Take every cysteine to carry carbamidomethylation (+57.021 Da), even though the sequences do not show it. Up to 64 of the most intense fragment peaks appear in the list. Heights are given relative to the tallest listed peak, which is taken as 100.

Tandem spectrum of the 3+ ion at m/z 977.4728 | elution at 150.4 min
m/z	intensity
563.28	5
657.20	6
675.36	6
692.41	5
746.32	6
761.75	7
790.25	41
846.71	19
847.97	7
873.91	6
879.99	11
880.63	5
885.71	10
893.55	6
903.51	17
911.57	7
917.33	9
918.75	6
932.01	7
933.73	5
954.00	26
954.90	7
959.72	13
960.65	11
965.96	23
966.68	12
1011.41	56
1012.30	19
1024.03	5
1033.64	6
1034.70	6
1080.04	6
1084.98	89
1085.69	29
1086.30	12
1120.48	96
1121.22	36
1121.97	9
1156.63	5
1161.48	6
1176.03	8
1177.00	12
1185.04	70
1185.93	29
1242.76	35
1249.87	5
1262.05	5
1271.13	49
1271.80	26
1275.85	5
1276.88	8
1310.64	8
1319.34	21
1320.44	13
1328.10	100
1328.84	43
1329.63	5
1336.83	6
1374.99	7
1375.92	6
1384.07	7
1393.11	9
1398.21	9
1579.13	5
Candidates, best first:
1) FENGDEAFDTLLGFVELDHIYSSALK (very strong)
Modifications: none | Elemental formula: C134H196N30O44 | Monoisotopic mass: 2929.4022 Da | Precursor error: -1.9 ppm | Matched intensity: 52% | Bonds covered: 11 of 25 | Organism: Staphylococcus aureus | Observed mass: 2929.397 Da | Order taken from the database: F1-E2, G4-D5, T10-L11, L12-V15, E16-L17, D18-L25
Assignments: 563.28 b5+; 692.41 b6+; 746.32 b7-NH3+; 790.25 y14++ or y21+++; 846.71 y15++; 885.71 y24+++; 954.00 y17++; 1011.41 y18++; 1033.64 y9+; 1084.98 y19++; 1120.48 y20++; 1185.04 y21++; 1271.13 y23++; 1275.85 y11+; 1328.10 y24++; 1393.11 b25++

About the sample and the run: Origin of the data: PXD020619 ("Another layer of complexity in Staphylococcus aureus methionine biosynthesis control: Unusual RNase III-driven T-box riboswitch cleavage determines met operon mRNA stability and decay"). The biological source of the sample is Staphylococcus aureus subsp. aureus str. Newman. Sample details: strain: Newman; material: cells; medium: chemically defined medium without methionine; treatment: methionine addition after methionine deprivation; dose: 10 mM methionine; time: 240 min after methionine addition; method: Orbitrap Elite, label-free. Digestion was done with trypsin. Which fragmentation method? CID. Fragment masses are of low resolution, good to about 0.5 m/z.